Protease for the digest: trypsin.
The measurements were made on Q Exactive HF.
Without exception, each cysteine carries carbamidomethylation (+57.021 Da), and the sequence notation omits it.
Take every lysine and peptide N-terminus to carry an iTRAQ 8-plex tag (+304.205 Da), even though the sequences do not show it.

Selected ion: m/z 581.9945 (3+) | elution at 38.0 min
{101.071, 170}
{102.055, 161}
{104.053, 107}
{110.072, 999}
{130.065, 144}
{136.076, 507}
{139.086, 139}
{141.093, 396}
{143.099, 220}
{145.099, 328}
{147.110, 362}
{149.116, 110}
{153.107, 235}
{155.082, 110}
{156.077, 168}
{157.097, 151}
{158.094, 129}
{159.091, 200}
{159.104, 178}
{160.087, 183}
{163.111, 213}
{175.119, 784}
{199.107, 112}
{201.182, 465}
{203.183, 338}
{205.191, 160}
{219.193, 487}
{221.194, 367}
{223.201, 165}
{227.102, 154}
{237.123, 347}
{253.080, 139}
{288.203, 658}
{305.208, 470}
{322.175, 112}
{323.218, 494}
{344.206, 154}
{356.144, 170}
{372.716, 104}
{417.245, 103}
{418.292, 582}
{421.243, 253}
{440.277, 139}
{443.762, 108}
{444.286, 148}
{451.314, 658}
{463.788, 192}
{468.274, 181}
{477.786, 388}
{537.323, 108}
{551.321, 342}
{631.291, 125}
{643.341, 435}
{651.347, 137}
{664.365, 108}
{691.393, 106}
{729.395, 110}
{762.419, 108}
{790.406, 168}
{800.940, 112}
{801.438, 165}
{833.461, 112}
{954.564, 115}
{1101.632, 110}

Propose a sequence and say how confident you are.
  RPEGPLFPEEIR (very strong)

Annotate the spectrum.
102.06 is immonium E, 158.09 is y(1)-NH3, 175.12 is y(1), 288.20 is y(2), 322.18 is y(5)(2+), 344.21 is b(3)(2+), 356.14 is int PEE, 372.72 is b(4)(2+), 417.25 is y(3), 421.24 is b(5)(2+), 477.79 is b(6)(2+), 551.32 is b(7)(2+), 643.34 is y(5), 664.37 is b(9)(2+), 790.41 is y(6), 954.56 is b(6), 1101.63 is b(7)

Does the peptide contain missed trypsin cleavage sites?
None present.

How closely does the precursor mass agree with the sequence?
m/z calculated: 581.9947. Resulting error: -0.3 ppm.